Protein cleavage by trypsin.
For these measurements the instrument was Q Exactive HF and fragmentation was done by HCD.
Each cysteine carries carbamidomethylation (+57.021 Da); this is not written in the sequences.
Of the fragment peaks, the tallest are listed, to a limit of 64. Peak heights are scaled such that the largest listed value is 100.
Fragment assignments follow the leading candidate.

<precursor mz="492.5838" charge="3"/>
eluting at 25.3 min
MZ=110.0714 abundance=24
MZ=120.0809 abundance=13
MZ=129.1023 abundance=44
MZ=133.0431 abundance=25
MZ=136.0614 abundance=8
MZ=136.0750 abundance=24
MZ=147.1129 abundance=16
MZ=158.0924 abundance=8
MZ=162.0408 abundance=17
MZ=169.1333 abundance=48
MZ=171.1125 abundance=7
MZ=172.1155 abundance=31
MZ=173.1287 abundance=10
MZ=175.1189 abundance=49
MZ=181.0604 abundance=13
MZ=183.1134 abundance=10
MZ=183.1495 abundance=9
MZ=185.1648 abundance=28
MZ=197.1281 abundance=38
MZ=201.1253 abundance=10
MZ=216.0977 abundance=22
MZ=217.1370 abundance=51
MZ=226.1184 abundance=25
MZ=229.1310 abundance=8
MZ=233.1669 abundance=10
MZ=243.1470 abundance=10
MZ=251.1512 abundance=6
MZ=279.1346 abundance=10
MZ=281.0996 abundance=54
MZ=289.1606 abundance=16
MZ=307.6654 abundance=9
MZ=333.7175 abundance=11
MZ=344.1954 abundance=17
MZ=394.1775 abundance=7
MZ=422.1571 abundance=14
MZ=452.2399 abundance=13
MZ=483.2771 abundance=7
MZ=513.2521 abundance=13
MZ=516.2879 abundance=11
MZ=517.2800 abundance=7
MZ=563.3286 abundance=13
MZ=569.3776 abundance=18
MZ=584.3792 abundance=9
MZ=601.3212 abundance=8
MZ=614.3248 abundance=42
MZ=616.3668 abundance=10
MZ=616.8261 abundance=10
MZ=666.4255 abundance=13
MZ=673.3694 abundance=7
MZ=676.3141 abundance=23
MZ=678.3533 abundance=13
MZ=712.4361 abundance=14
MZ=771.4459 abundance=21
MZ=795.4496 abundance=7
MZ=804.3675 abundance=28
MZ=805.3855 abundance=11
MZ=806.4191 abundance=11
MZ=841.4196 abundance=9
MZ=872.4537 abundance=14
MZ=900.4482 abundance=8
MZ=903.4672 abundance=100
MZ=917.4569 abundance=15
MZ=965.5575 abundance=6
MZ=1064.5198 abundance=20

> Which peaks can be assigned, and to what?
175.1189 = y1 +R, 513.2521 = y4 +SNH, 676.3141 = y5 +Y, 804.3675 = y6 +Q, 917.4569 = y7 +I, 1064.5198 = y8 +F, 216.0977 = b2 +SQ, 158.0924 = y1-NH3, 394.1775 = y6-NH3(2+), 344.1954 = PVF internal, 110.0714 = imm. H, 120.0809 = imm. F, 136.0750 = imm. Y

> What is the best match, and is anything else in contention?
SQPVFIQYSNHR (99%)

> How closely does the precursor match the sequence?
The calculated m/z is 492.5845, so the error is -1.4 ppm.

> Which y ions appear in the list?
y1, y4, y5, y6, y7 and y8.